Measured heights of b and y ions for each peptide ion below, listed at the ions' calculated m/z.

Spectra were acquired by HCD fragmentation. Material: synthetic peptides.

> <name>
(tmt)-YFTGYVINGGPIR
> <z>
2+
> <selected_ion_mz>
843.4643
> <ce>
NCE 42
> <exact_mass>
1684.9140
   mass/charge              I            ion
--------------------------------------------
       175.119            350           y(1)
       288.203             20           y(2)
       385.256             60           y(3)
       393.234           1000           b(1)
       442.277             40           y(4)
       499.299             90           y(5)
       540.302            170           b(2)
       613.342             80           y(6)
       641.350             90           b(3)
       698.371            230           b(4)
       726.426             30           y(7)
       825.494             50           y(8)
       861.434            270           b(5)
       960.503            180           b(6)
       988.557             30           y(9)
      1045.579             80          y(10)
      1073.587             30           b(7)
      1146.627             70          y(11)
      1293.695             80          y(12)
//

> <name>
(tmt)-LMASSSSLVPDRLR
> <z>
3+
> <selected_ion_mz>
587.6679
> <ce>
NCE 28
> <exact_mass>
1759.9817
   mass/charge              I            ion
--------------------------------------------
       175.119            290           y(1)
       222.656           1000        y(3)^2+
       288.203             50           y(2)
       328.696            350        y(5)^2+
       343.254            140           b(1)
       378.230            120        y(6)^2+
       434.772             70        y(7)^2+
       444.304             40           y(3)
       474.295             30           b(2)
       478.288             30        y(8)^2+
       521.804             70        y(9)^2+
       559.331            110           y(4)
       565.320            130       y(10)^2+
       632.364             60           b(4)
       644.354             50       y(12)^2+
       656.384            460           y(5)
       709.875            170       y(13)^2+
       719.396             60           b(5)
       737.400            110       b(12)^2+
       755.452             60           y(6)
       793.942            160       b(13)^2+
       806.428             40           b(6)
       893.460            180           b(7)
      1006.544            140           b(8)
      1105.612             70           b(9)
      1317.692             90          b(11)
//

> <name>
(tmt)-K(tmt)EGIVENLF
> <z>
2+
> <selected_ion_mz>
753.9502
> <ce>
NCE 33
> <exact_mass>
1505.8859
   mass/charge              I            ion
--------------------------------------------
       166.086             30           y(1)
       279.170             50           y(2)
       443.792            250        b(4)^2+
       493.326            250        b(5)^2+
       557.847            460        b(6)^2+
       587.428             30           b(1)
       614.869           1000        b(7)^2+
       671.411            240        b(8)^2+
       716.471             20           b(2)
       773.492             20           b(3)
       886.576             40           b(4)
       985.645             30           b(5)
      1114.687             30           b(6)
      1228.730             20           b(7)
//

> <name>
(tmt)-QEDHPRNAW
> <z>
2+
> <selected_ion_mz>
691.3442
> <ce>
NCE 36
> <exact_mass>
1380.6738
   mass/charge              I            ion
--------------------------------------------
       358.229             90           b(1)
       370.182             40        b(4)^2+
       487.271            100           b(2)
       496.759             90        b(6)^2+
       546.278             70           y(4)
       553.781             50        b(7)^2+
       589.299             60        b(8)^2+
       602.298            940           b(3)
       643.331            220           y(5)
       739.357            300           b(4)
       780.390           1000           y(6)
       895.417             30           y(7)
      1024.459            100           y(8)
//

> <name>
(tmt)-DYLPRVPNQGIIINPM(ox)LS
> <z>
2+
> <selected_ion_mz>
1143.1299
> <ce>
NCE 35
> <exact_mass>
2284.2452
   mass/charge              I            ion
--------------------------------------------
       219.134             40           y(2)
       345.197            300           b(1)
       366.169             60           y(3)
       463.222            510           y(4)
       508.260            180           b(2)
       577.265             50           y(5)
       621.345            240           b(3)
       656.864             40        b(9)^2+
       685.375            210       b(10)^2+
       718.397             10           b(4)
       741.917            650       b(11)^2+
       798.459            830       b(12)^2+
       855.001            440       b(13)^2+
       874.498             80           b(5)
       889.503             50       y(16)^2+
       912.022           1000       b(14)^2+
       960.549            120       b(15)^2+
       971.035             10       y(17)^2+
       973.567             60           b(6)
      1034.067            100       b(16)^2+
      1090.609             40       b(17)^2+
      1184.662             20           b(8)
      1312.721             20           b(9)
      1369.743             40          b(10)
      1482.827             80          b(11)
      1595.911             90          b(12)
      1664.915             20          y(15)
      1708.995             80          b(13)
      1777.999             20          y(16)
      1823.038            150          b(14)
//

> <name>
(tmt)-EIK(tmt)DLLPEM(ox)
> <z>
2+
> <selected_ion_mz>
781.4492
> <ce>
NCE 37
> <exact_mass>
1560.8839
   mass/charge              I            ion
--------------------------------------------
       166.053             60           y(1)
       295.096             40           y(2)
       359.213             70           b(1)
       392.149            220           y(3)
       472.297            130           b(2)
       472.794           1000        b(4)^2+
       505.233             10           y(4)
       529.337            610        b(5)^2+
       585.879            690        b(6)^2+
       634.405             60        b(7)^2+
       698.926            130        b(8)^2+
       829.555             30           b(3)
       944.582            330           b(4)
      1057.666            230           b(5)
      1170.750            200           b(6)
//

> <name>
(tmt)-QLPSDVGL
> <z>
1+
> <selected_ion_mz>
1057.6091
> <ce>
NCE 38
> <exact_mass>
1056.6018
   mass/charge              I            ion
--------------------------------------------
       358.229           1000           b(1)
       471.313            350           b(2)
       568.366             10           b(3)
       587.304             30           y(6)
       655.398             20           b(4)
       770.425            230           b(5)
       869.493             20           b(6)
       926.514             10           b(7)
//

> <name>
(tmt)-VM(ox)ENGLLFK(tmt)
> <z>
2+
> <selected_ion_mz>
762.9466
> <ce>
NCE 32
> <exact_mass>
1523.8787
   mass/charge              I            ion
--------------------------------------------
       329.239            940           b(1)
       376.276           1000           y(1)
       476.274            140           b(2)
       523.344            920           y(2)
       605.317            170           b(3)
       636.428            730           y(3)
       719.360            160           b(4)
       749.512            150           y(4)
       776.381            130           b(5)
       806.534            410           y(5)
       889.465            320           b(6)
       920.577            520           y(6)
      1002.549            290           b(7)
      1049.619            350           y(7)
      1149.618            200           b(8)
      1196.655            230           y(8)
//

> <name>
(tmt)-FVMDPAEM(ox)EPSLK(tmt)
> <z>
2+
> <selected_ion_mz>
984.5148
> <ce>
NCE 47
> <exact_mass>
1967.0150
   mass/charge              I            ion
--------------------------------------------
       376.276            330           y(1)
       377.239           1000           b(1)
       476.307            420           b(2)
       489.360            140           y(2)
       576.392             60           y(3)
       607.348            120           b(3)
       673.445            260           y(4)
       722.374            450           b(4)
       802.487             20           y(5)
       819.427             20           b(5)
       890.464             20           b(6)
      1019.507             20           b(7)
//

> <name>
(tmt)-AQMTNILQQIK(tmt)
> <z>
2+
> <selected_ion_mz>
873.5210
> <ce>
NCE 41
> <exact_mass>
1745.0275
   mass/charge              I            ion
--------------------------------------------
       301.207            600           b(1)
       376.276            690           y(1)
       429.266            770           b(2)
       489.360            320           y(2)
       560.306            370           b(3)
       617.418            200           y(3)
       661.354            300           b(4)
       745.477            180           y(4)
       775.397           1000           b(5)
       858.561            160           y(5)
       888.481            430           b(6)
       971.645             40           y(6)
      1001.565            210           b(7)
      1085.688             40           y(7)
      1129.624            120           b(8)
      1186.736             30           y(8)
      1257.682             50           b(9)
      1317.776             10           y(9)
//

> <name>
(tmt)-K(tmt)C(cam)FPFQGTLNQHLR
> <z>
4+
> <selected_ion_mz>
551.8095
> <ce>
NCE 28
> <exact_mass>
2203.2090
   mass/charge              I            ion
--------------------------------------------
       175.119            220           y(1)
       213.135             50        y(3)^2+
       277.164             30        y(4)^2+
       288.203            150           y(2)
       294.218             60        b(1)^2+
       334.185            150        y(5)^2+
       374.233            110        b(2)^2+
       390.727            120        y(6)^2+
       425.262            260           y(3)
       441.251             70        y(7)^2+
       447.767            870        b(3)^2+
       469.762             80        y(8)^2+
       496.294             30        b(4)^2+
       533.791             40        y(9)^2+
       553.320            250           y(4)
       569.828           1000        b(5)^2+
       633.857            310        b(6)^2+
       639.678             60       b(12)^3+
       662.368            450        b(7)^2+
       667.363            620           y(5)
       677.373             60       b(13)^3+
       712.892            550        b(8)^2+
       769.434            120        b(9)^2+
       780.448            200           y(6)
       826.455             40       b(10)^2+
       881.495             60           y(7)
       890.484             40       b(11)^2+
       938.517            190           y(8)
      1066.575             30           y(9)
//